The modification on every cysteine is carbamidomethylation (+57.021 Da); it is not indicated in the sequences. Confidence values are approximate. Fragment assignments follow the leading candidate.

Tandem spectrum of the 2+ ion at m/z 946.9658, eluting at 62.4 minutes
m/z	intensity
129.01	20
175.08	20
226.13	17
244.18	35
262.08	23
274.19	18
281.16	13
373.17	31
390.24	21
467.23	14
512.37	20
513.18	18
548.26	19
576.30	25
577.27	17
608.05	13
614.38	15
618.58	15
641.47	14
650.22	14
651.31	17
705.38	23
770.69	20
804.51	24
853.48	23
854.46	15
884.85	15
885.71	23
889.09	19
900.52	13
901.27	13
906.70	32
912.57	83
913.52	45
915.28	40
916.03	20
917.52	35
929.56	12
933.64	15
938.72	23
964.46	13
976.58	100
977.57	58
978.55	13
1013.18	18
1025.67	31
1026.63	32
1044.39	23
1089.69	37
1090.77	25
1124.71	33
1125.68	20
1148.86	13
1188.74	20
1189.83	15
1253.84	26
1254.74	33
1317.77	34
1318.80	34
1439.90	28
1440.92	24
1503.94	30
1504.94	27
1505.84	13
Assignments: y1 at 175.08 | b2-H2O at 244.18 | b2 at 262.08 | y2 at 274.19 | b3-NH3 at 373.17 | b3 at 390.24 | a4 at 548.26 | b4 at 576.30 | b5 at 705.38 | b6 at 804.51 | b7-NH3 at 900.52 | b7 at 917.52 | y8 at 976.58 | y8 isotope at 977.57 | y9 at 1089.69 | y9 isotope at 1090.77 | y10 at 1188.74 | y10 isotope at 1189.83 | y11 at 1317.77 | y11 isotope at 1318.80 | y12 at 1503.94 | y12 isotope at 1504.94
First choice: M[Oxidation]NKWEVLPSEM[Oxidation]IEVR, 99%
Elemental formula: C82H133N21O26S2 | Calculated monoisotopic mass: 1891.9172 Da | Precursor error: -0.1 ppm | Matched intensity: 42% | Species: Toxoplasma gondii | Measured neutral mass: 1891.917 Da

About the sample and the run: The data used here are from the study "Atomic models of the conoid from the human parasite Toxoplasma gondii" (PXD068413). Organism(s): Toxoplasma gondii. Digestion was done with trypsin. MS used: Orbitrap Eclipse. Expect fragment mass errors of up to 0.5 m/z.